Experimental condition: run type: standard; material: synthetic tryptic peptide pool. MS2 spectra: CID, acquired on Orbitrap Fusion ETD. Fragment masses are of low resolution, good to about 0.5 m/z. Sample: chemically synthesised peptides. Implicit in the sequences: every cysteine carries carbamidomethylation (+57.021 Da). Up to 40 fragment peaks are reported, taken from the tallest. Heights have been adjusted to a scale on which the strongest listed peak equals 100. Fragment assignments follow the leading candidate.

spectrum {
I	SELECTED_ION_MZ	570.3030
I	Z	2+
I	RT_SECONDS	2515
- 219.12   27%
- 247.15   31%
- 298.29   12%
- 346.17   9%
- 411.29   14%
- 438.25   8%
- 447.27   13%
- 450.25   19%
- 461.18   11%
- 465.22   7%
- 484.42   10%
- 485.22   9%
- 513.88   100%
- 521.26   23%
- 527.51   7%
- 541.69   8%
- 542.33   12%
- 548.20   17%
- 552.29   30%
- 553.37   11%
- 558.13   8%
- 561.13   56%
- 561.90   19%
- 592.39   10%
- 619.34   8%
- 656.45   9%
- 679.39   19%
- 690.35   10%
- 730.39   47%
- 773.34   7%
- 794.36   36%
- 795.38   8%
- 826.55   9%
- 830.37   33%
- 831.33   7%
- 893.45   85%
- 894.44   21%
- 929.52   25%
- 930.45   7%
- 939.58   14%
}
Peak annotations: 219.12 -> a2, 247.15 -> b2, 346.17 -> b3, 438.25 -> y8-H2O^2+, 447.27 -> y8^2+, 450.25 -> y3, 461.18 -> b4, 521.26 -> y4, 548.20 -> b5, 561.13 -> parent-H2O^2+, 592.39 -> y5, 619.34 -> b6, 679.39 -> y6, 690.35 -> b7, 794.36 -> y7, 795.38 -> y7 13C, 893.45 -> y8, 894.44 -> y8 13C
Likeliest peptide: FVVDSAAFQR [0.90]
Modified residues: none; Explained intensity: 51%; Bonds covered: 6 of 9; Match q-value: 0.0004; Observed mass: 1138.591 Da; Order taken from the database: F1-V2, F8-R10